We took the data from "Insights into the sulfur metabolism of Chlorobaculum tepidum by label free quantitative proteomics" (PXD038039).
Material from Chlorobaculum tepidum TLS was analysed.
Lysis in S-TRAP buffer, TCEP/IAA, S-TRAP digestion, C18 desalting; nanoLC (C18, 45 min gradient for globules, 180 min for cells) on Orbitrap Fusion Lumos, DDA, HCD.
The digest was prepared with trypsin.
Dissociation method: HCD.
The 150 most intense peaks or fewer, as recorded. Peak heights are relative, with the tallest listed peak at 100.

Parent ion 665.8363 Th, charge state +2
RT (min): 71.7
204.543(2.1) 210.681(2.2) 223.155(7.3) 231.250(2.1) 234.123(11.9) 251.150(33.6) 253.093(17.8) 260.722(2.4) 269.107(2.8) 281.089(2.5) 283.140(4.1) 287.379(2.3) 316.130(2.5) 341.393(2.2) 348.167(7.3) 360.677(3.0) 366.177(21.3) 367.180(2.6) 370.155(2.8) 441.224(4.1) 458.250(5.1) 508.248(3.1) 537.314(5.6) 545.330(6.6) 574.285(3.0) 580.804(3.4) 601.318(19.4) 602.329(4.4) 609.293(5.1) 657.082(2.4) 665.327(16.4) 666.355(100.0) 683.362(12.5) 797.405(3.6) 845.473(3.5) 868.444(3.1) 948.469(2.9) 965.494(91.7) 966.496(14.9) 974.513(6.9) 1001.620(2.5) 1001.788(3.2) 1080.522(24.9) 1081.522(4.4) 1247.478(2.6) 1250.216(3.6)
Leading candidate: LHDPANPQPWR (very strong)
Molecular formula: C60H87N19O16
Intensity explained: 55%
Bonds covered: 7 of 10
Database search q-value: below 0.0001
Source protein: POTRA domain-containing protein (CT1669, Q8KBW3)
Location: 714-724
Protein's organism: Chlorobaculum tepidum
Stretches of unproven order: P7-Q8, P9-R11
Fragment assignments: 223.155 [a2], 251.150 [b2], 253.093 [int. HD], 283.140 [int. PAN], 348.167 [b3-H2O], 366.177 [b3], 367.180 [b3+i], 441.224 [y3-NH3], 458.250 [y3], 508.248 [int. PANPQ], 609.293 [y10^2], 683.362 [y5], 797.405 [y6], 868.444 [y7], 948.469 [y8-NH3], 965.494 [y8], 966.496 [y8+i], 1080.522 [y9], 1081.522 [y9+i]